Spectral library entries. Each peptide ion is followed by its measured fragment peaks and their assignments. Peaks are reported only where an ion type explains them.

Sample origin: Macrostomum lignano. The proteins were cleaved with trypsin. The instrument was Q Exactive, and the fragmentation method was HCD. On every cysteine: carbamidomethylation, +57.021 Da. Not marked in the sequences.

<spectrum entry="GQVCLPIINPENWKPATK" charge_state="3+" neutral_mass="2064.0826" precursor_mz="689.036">
<mz>101.072 129.102 130.086 133.043 147.113 159.092 169.061 183.149 186.087 199.181 211.144 212.103 227.103 227.176 228.135 232.111 246.127 248.161 260.106 274.122 285.156 324.228 325.187 341.146 371.175 398.240 416.251 438.271 484.259 527.227 535.786 544.346 558.269 592.808 649.353 655.321 745.906 754.418 810.958 844.470 1070.564 1184.608 1297.689 1507.827</mz>
<intensity>6 12 5 9 7 8 35 45 100 5 53 6 5 5 8 5 31 9 23 15 20 19 6 8 4 9 45 17 4 6 13 9 5 7 5 13 5 29 5 7 34 20 11 7</intensity>
<annotation>"immonium Q" "y1-H2O" "y1-NH3" "immonium C(cam)" "y1" "immonium W" "b2-NH3" "internal LP-CO" "b2" "internal II-CO" "internal LP" "internal NP" "internal PE" "internal II" "internal QV" "internal VC-CO" "internal CL-CO" "y2" "internal VC" "internal CL" "b3" "internal LPI" "internal INP" "internal NPE" "internal CLP" "y4-H2O" "y4" "internal PIIN" "internal CLPI" "internal PENW" "y9++" "y5" "b5" "y10++" "y11++" "b6" "y13-NH3++" "y13++" "y14++" "y7" "y9" "y10" "y11" "y13"</annotation>
</spectrum>
Estimated confidence: 99%

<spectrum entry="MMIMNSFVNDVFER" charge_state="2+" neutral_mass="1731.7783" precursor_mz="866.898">
<mz>104.053 120.081 175.119 202.083 217.137 235.094 245.132 246.091 263.088 304.162 315.113 329.146 333.124 349.151 359.176 376.173 434.202 451.231 550.298 665.326 762.339 779.369 878.437 1025.507 1112.538 1208.567 1209.552 1226.583 1340.598 1357.623 1470.698</mz>
<intensity>15 6 21 3 17 59 12 7 100 7 2 3 3 2 2 30 3 12 26 5 2 19 21 18 21 2 5 29 3 25 8</intensity>
<annotation>"immonium M" "immonium F" "y1" "internal NS" "internal MI-CO" "a2" "internal MI" "internal MN" "b2" "y2" "internal MNS-H2O" "internal VND" "internal MNS" "internal NSF" "internal IMN" "b3" "y3-NH3" "y3" "y4" "y5" "y6-NH3" "y6" "y7" "y8" "y9" "y10-H2O" "y10-NH3" "y10" "y11-NH3" "y11" "y12"</annotation>
</spectrum>
Estimated confidence: 99%

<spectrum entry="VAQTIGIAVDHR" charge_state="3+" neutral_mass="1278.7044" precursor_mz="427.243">
<mz>101.072 110.072 143.118 158.093 171.113 175.119 187.144 197.129 200.103 202.119 212.104 215.139 230.114 242.150 272.161 283.140 294.167 299.157 301.151 312.178 382.209 383.196 384.212 495.294 526.273 546.303 597.311 710.394 767.417 880.498 981.549</mz>
<intensity>17 13 50 5 24 32 28 7 16 4 10 8 5 4 6 9 5 7 8 100 7 12 7 3 15 2 38 6 38 13 11</intensity>
<annotation>"immonium Q" "immonium H" "a2" "y1-NH3" "b2" "y1" "internal TI-CO" "internal TI-H2O" "internal AQ" "internal QT-CO" "internal QT-H2O" "internal TI" "internal QT" "internal GIA" "internal TIG" "internal AQT-H2O" "y2-H2O" "y5++" "internal AQT" "y2" "b4-H2O" "b4-NH3" "y7++" "b5-H2O" "y4" "y10-H2O++" "y5" "y6" "y7" "y8" "y9"</annotation>
</spectrum>
Estimated confidence: 99%

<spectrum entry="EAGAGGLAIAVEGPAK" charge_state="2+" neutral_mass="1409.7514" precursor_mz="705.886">
<mz>101.072 102.056 129.066 129.103 130.087 143.118 147.113 155.082 171.113 173.092 183.077 201.087 201.124 228.135 229.119 240.098 258.109 286.140 299.172 311.135 315.203 368.157 372.225 425.178 483.257 501.268 538.263 600.336 609.301 671.374 784.458 855.495 968.580 1025.601 1082.622 1153.659 1210.682</mz>
<intensity>19 16 11 24 12 33 20 29 27 40 53 18 12 21 13 16 42 17 15 31 34 40 100 74 17 56 25 38 16 85 59 94 20 27 55 11 15</intensity>
<annotation>"internal AG-CO" "a1" "internal AG" "y1-H2O" "y1-NH3" "internal GL-CO" "y1" "internal GP" "internal GL" "a2" "b2-H2O" "b2" "y2-NH3" "internal GGL" "internal VE" "b3-H2O" "b3" "internal VEG" "internal AGGL" "b4-H2O" "y3" "b5-H2O" "y4" "b6-H2O" "y5-H2O" "y5" "b7-H2O" "y6" "b8-H2O" "y7" "y8" "y9" "y10" "y11" "y12" "y13" "y14"</annotation>
</spectrum>
Estimated confidence: 99%

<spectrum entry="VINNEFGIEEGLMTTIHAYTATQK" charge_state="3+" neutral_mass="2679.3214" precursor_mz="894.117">
<mz>104.053 110.072 120.081 129.103 130.087 143.118 147.113 171.113 185.165 201.099 213.160 228.134 229.093 241.082 243.135 244.093 257.161 258.145 259.093 275.172 300.156 316.114 327.203 334.140 358.136 376.219 391.162 424.220 441.247 447.223 447.257 460.235 471.220 548.305 553.263 570.289 683.347 711.369 768.399 782.406 832.920 888.435 897.446 919.465 982.493 1032.546 1056.026 1133.598 1234.643 1365.683 1535.799</mz>
<intensity>4 7 16 17 4 17 12 9 100 7 49 16 47 7 4 15 8 10 7 8 7 11 17 4 43 16 7 9 8 7 13 8 7 16 8 13 4 23 13 23 8 7 12 39 10 11 9 14 28 25 13</intensity>
<annotation>"immonium M" "immonium H" "immonium F" "y1-H2O" "y1-NH3" "internal GI-CO" "y1" "internal GI" "a2" "internal NN-CO" "b2" "internal IN" "internal NN" "internal EE-H2O" "internal IE" "internal NE" "y2-H2O" "y2-NH3" "internal EE" "y2" "internal GIE" "internal EEG" "b3" "internal EFG" "internal NNE" "y3" "internal NEF" "b4-NH3" "b4" "internal EFGI" "y4" "y8++" "internal INNE" "y5" "b5-NH3" "b5" "y12++" "y6" "y14++" "y7" "y15++" "parent-NH3+++" "y16++" "y8" "y18++" "y9" "y19++" "y10" "y11" "y12" "y14"</annotation>
</spectrum>
Estimated confidence: 99%